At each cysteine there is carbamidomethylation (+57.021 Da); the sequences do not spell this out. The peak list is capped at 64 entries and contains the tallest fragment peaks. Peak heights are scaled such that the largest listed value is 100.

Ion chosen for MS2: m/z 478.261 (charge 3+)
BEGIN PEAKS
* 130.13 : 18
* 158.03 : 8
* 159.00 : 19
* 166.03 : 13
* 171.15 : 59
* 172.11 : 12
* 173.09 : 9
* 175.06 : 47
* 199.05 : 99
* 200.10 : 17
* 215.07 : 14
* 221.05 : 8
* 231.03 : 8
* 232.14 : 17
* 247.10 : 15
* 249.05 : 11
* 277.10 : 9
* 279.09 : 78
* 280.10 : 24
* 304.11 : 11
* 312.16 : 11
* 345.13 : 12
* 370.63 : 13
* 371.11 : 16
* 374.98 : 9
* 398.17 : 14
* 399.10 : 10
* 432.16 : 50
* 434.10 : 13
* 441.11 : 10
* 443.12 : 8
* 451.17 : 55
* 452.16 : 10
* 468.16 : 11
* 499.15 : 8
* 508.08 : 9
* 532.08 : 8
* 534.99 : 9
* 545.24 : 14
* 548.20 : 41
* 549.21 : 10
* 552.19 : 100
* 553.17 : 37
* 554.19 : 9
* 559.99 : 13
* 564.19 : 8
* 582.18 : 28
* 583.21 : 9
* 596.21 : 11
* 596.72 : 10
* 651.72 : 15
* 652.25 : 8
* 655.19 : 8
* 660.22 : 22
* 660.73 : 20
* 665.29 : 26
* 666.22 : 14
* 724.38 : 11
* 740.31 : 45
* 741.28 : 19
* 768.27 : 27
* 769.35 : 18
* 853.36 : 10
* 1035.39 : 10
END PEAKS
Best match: LQRPSWLTFER
P(correct): 99%
Lower-ranked matches: none close
Chemical formula: C66H101N19O17 | Backbone bonds with an ion: 9 of 10 | Source protein: TspO and MBR like proteins (Tery_2287, Q112R2) | Residues: 34-44 | Species: Trichodesmium erythraeum | Measured neutral mass: 1431.761 Da | Order taken from the database: P4-S5
What each peak is: 158.03 y1-NH3, 159.00 immonium W, 175.06 y1, 304.11 y2, 398.17 b3, 432.16 b7-H2O++, 434.10 y3-NH3, 451.17 y3, 452.16 y3 M+1, 552.19 y4, 553.17 y4 M+1, 582.18 b5, 583.21 b5 M+1, 596.21 y9++, 652.25 y10-NH3++, 660.22 y10++, 665.29 y5, 666.22 y5 M+1, 768.27 b6, 1035.39 y8

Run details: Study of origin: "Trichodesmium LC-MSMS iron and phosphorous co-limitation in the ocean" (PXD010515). Species of origin: Trichodesmium erythraeum IMS101. Proteins extracted, embedded in polyacrylamide tube gel, reduced, alkylated, trypsin digested, peptides extracted; label-free LC-MS/MS on Orbitrap Fusion. Conditions of this sample: strain: IMS101. Digestion: trypsin. Instrument: Orbitrap Fusion. Fragment tolerance: 0.5 m/z.